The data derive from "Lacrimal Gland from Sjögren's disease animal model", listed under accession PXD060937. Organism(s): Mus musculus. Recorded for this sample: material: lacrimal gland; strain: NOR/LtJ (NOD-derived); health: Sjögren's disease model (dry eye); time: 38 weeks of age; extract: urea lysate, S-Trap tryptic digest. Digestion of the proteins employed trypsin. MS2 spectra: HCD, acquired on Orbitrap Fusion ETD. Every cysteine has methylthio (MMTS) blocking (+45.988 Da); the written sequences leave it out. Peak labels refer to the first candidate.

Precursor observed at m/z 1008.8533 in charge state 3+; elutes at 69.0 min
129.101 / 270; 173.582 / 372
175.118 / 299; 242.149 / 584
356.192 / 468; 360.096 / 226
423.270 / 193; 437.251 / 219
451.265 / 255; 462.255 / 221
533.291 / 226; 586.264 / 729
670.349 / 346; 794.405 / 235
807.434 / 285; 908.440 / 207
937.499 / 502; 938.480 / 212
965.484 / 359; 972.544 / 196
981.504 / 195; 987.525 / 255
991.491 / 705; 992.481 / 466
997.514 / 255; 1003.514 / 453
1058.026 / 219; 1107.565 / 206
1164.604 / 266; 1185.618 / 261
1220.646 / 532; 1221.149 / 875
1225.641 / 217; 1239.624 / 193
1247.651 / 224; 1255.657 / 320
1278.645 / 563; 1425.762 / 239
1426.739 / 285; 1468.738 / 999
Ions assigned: none
What it could be: none found